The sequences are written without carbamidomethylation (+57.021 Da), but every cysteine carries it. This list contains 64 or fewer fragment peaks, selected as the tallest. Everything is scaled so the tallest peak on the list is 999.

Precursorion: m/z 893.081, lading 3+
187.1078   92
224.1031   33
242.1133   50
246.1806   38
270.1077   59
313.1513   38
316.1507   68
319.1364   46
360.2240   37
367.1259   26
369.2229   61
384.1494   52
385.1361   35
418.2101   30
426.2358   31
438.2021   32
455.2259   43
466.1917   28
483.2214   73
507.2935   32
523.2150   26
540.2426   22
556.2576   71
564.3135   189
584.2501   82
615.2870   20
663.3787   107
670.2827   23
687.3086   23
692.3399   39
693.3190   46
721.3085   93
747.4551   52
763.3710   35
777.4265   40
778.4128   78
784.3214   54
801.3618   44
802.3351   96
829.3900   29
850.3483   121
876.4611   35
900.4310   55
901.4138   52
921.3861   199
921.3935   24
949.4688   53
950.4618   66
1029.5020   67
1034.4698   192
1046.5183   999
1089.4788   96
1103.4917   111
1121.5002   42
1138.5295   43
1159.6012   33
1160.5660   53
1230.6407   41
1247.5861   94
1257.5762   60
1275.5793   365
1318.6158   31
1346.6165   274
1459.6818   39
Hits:
#1 LMYEHNLQRTACNMTYGSFGGVK: probable, 90%
Modifications: only the fixed ones; Elemental formula: C115H177N33O35S3; Calculated monoisotopic mass: 2676.2247 Da; Cleavages seen: 6 of 22; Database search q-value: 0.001; Source protein: Protein PTHB1 (BBS9, Q3SYG4); Protein positions: 125-147; Species: Homo sapiens
Assigned peaks: 1046.5183 y10, 1029.5020 b8, 1257.5762 b22-17^2, 901.4138 b7, 246.1806 y2, 360.2240 y4, 507.2935 y5, 687.3086 y13-18^2

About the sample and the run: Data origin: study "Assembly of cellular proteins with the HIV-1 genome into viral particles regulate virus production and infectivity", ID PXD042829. The sample was sourced from Homo sapiens. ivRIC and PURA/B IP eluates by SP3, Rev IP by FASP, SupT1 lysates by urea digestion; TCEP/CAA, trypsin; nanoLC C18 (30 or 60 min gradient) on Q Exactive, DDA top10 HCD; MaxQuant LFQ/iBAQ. Proteolysis was carried out with trypsin. The instrument in this experiment was Q Exactive. Fragment peaks have been charge-reduced to 1+ wherever their charge could be determined.